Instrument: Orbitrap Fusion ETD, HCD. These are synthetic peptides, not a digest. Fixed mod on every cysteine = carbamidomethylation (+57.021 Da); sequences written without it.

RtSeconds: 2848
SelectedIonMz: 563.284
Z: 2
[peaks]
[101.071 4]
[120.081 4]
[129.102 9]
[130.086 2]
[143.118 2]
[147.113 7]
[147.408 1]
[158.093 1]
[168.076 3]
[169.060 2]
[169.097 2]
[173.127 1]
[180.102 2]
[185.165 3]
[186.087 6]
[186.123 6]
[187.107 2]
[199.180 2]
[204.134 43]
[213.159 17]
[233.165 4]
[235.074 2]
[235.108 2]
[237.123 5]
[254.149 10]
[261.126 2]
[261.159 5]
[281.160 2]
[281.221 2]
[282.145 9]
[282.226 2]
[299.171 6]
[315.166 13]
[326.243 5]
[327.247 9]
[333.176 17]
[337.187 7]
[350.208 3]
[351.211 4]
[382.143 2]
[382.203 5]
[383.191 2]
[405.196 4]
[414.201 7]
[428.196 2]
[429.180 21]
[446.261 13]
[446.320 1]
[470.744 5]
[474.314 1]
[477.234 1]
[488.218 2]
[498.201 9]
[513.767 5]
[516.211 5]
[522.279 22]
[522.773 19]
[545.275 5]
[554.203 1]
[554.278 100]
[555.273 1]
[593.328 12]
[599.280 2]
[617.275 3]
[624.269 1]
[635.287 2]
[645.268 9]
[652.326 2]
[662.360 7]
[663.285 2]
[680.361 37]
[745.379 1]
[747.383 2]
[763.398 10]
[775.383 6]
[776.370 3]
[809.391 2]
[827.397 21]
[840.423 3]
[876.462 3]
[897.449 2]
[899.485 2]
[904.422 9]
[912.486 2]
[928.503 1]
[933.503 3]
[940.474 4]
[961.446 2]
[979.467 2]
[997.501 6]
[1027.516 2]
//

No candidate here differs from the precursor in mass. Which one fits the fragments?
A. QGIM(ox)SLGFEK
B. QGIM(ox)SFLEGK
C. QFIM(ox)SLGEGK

B, sequence QGIM(ox)SFLEGK. Matching b and y ions: 11 for A, 13 for B and 5 for C.

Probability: 0.99
Assigned peaks:
101.071  a_1+
120.081  immonium F
129.102  y_1-H2O+
130.086  y_1-NH3+
147.113  y_1+
158.093  a_2+
168.076  b_2-H2O+
169.060  b_2-NH3+
186.087  b_2+
186.123  y_2-H2O+
187.107  y_2-NH3+
204.134  y_2+
233.165  internal-FL-CO
235.074  internal-M(ox)S
235.108  internal-SF
261.126  internal-IM(ox)
261.159  internal-FL
281.160  b_3-H2O+
282.145  b_3-NH3+
299.171  b_3+
315.166  y_3-H2O+
333.176  y_3+
382.143  internal-M(ox)SF
382.203  y_7-CH4SO++
405.196  y_7-H2O++
414.201  y_7++
428.196  b_4-H2O+
429.180  b_4-NH3+
446.261  y_4+
470.744  y_8++
477.234  internal-SFLE
516.211  b_5-NH3+
554.278  prec-H2O++
593.328  y_5+
663.285  b_6-NH3+
680.361  y_6+
763.398  y_7-CH4SO+
775.383  b_7-H2O+
776.370  b_7-NH3+
809.391  y_7-H2O+
827.397  y_7+
904.422  b_8-H2O+
933.503  y_9-CH4SO+
940.474  y_8+
961.446  b_9-H2O+
997.501  y_9+